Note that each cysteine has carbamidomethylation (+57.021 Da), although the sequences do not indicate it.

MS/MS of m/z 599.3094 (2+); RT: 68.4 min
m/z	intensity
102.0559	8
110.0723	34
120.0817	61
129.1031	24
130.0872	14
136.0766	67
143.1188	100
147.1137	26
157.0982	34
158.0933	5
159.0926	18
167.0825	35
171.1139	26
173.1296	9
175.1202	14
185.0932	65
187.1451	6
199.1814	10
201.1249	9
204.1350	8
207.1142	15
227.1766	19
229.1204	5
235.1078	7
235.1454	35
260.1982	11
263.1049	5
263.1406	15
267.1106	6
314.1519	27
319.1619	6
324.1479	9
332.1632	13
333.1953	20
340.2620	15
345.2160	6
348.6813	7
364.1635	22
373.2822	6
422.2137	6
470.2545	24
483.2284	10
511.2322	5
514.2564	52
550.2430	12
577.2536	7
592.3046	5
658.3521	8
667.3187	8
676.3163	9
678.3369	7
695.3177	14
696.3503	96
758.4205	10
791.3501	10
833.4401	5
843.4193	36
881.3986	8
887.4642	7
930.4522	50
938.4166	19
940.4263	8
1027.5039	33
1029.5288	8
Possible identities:
* AVPSFPEHWK	0.99
Mods: none
Molecular formula: C58H80N14O14
Theoretical neutral mass: 1196.5978 Da
Precursor error: +5.3 ppm
Explained intensity: 71%
Bonds covered: 7 of 9
From protein: Small ribosomal subunit protein mS35 (CAALFM_C103280WA, Q5AI30)
Precursor neutral mass: 1196.604 Da
Residues the ladder does not order: A1-V2, P6-E7
Fragment ions: 102.0559 is imm. E; 110.0723 is imm. H; 120.0817 is imm. F; 129.1031 is y1-18; 130.0872 is y1-17; 143.1188 is a2; 147.1137 is y1; 157.0982 is int PS-28; 159.0926 is imm. W; 167.0825 is int PS-18; 171.1139 is b2; 185.0932 is int PS; 207.1142 is int SF-28; 235.1078 is int SF; 267.1106 is int EH; 314.1519 is int PSF-18; 324.1479 is int HW; 332.1632 is int PSF; 333.1953 is y2; 348.6813 is y5(2+); 364.1635 is int PEH; 422.2137 is y6(2+); 470.2545 is y3; 511.2322 is int FPEH; 514.2564 is y8(2+); 550.2430 is int PEHW; 678.3369 is y5-18; 695.3177 is int PSFPEH; 696.3503 is y5; 843.4193 is y6; 930.4522 is y7; 1027.5039 is y8

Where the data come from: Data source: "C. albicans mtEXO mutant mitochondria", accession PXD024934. The sample analysed here came from Candida albicans. Experimental condition: material: isolated mitochondria; extract: FASP trypsin digest. The digestion used trypsin. The spectra come from LTQ Orbitrap Elite, and fragmentation was by HCD.